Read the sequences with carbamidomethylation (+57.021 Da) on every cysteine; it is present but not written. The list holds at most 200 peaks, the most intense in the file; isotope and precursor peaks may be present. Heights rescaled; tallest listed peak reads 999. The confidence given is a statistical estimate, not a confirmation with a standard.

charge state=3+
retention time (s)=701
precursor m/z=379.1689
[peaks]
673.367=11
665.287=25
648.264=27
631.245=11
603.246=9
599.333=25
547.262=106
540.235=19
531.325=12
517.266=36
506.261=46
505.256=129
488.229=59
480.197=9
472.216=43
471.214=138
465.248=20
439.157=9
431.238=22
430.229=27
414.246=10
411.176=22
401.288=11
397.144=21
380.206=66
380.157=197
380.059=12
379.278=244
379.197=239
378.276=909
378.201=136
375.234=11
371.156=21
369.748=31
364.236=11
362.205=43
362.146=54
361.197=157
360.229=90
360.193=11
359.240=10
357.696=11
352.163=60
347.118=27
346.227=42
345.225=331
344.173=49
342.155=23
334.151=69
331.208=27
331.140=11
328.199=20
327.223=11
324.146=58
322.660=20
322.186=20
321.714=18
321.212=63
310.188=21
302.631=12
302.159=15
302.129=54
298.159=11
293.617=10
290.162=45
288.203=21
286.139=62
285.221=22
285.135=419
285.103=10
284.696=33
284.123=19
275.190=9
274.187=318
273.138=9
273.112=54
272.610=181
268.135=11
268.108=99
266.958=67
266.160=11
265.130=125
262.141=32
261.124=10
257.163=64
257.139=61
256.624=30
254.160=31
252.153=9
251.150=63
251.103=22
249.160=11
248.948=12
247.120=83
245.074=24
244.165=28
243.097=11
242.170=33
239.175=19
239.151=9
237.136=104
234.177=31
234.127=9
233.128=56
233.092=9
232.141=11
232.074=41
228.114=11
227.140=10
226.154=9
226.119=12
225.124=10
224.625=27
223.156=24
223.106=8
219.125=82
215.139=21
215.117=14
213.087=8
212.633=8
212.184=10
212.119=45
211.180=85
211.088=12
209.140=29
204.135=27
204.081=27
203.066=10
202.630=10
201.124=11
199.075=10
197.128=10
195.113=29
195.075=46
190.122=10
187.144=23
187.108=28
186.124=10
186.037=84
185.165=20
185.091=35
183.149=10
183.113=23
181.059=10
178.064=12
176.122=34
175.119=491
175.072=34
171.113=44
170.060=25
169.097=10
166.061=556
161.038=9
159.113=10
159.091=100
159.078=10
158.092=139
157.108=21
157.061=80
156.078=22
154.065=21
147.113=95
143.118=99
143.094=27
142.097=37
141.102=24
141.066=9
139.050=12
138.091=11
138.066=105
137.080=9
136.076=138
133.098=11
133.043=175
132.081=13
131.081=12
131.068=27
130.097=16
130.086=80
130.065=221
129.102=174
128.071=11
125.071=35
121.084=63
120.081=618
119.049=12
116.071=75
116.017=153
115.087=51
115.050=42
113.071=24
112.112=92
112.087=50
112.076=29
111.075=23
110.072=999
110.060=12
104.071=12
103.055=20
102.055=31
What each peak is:
m/z 175.119: y1 +R
m/z 274.187: y2 +V
m/z 345.225: y3 +A
m/z 505.256: y4 +C
m/z 665.287: y5 +C
m/z 285.135: b2 +FH
m/z 471.214: b3 +W
m/z 631.245: b4 +C
m/z 157.108: y1-H2O
m/z 158.092: y1-NH3
m/z 257.163: y2-NH3
m/z 328.199: y3-NH3
m/z 488.229: y4-NH3
m/z 648.264: y5-NH3
m/z 257.139: a2
m/z 603.246: a4
m/z 143.118: internal-AV-CO
m/z 171.113: internal-AV
m/z 204.081: internal-CA-CO
m/z 232.074: internal-CA
m/z 324.146: internal-HW
m/z 347.118: internal-WC
m/z 110.072: imm(H)
m/z 112.087: imm(R-NH3)
m/z 120.081: imm(F)
m/z 133.043: imm(C(cam))
m/z 159.091: imm(W)
m/z 111.075: imm(H) iso1
m/z 121.084: imm(F) iso1
m/z 176.122: y1 iso1
m/z 275.190: y2 iso1
m/z 286.139: b2 iso1
m/z 346.227: y3 iso1
m/z 472.216: b3 iso1
m/z 506.261: y4 iso1
Possible sequences:
#1 FHWCCAVR - 0.99
Modified residues: only the fixed ones | Chemical formula: C50H70N16O11S2 | Monoisotopic mass: 1134.4851 Da | Bond coverage: 6 of 7 | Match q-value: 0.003

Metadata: The sample is from Homo sapiens. Label-free proteomics of human eye tissues (lens capsule, trabecular meshwork, iris) from patients with pseudoexfoliation, pseudoexfoliation glaucoma and controls. The design compares glaucoma with pseudoexfoliation and with controls to find protein markers. Conditions of this sample: clinical group: pseudoexfoliation glaucoma. Peptides were generated by digestion with trypsin. Fragment spectra were generated by HCD and measured on Q Exactive.